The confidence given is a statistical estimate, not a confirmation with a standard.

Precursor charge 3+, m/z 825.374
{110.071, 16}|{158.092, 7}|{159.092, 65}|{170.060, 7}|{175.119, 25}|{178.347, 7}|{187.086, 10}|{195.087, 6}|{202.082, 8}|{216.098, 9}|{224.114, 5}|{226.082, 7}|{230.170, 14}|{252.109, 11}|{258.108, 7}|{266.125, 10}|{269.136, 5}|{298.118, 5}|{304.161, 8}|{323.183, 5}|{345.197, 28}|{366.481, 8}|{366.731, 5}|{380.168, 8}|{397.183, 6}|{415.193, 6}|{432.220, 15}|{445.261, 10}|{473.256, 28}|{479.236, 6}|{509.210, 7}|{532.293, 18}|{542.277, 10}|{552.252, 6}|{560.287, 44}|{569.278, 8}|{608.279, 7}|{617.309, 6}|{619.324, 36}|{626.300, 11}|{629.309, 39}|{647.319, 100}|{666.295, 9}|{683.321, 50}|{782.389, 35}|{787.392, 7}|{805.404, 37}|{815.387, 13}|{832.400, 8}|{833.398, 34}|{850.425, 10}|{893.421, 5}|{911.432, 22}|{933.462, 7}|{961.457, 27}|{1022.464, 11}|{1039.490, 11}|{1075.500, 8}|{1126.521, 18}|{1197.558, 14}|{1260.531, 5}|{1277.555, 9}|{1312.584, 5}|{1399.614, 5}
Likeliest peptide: [TMT6plex]-DQSSWQNSDASQEVGGHQER
P(correct): 99%
Modified residues: a TMT 6/10/11-plex tag on the N-terminus
Formula: C97[13C]4H153N32[15N]O40
Share of listed intensity explained: 88%
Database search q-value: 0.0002
From protein: 182 kDa tankyrase-1-binding protein (TNKS1BP1, Q9C0C2)
Residues: 1044-1063
Organism: Homo sapiens
Order taken from the database: none
Annotated peaks: b(4) (647.319) | Imm-W (159.092) | y(6) (683.321) | b(3) (560.287) | b(4)-H2O (629.309) | a(5) (805.404) | a(4) (619.324) | y(7) (782.389) | b(5) (833.398) | b(1) (345.197) | b(2) (473.256) | b(6) (961.457) | y(1) (175.119) | y(8) (911.432) | y(10) (1126.521) | a(3) (532.293) | Imm-H (110.071) | y(3) (432.220) | y(11) (1197.558) | tag ion (230.170) | b(5)-H2O (815.387) | y(5) (626.300) | y(9) (1039.490) | y(9)-NH3 (1022.464) | int. GGH (252.109) | int. HQ (266.125) | b(3)-H2O (542.277) | a(2) (445.261) | b(9) (1277.555) | int. QS (216.098) | y(6)-NH3 (666.295) | int. NS (202.082) | int. GGHQ (380.168) | y(4) (569.278) | y(2) (304.161) | b(7) (1075.500) | a(6) (933.462) | y(1)-NH3 (158.092) | int. QE (258.108) | int. GH (195.087) | y(4)-NH3 (552.252) | y(3)-NH3 (415.193) | y(8)-H2O (893.421) | y(12) (1312.584) | b(9)-NH3 (1260.531) | y(13) (1399.614)

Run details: Species listed for the study: Homo sapiens and Mus musculus. The sample: material: patient-derived xenograft tumor; clinical group: ER-positive breast cancer; fraction: 05. Enzyme used for proteolysis: trypsin. Acquisition details: instrument LTQ Orbitrap, fragmentation HCD.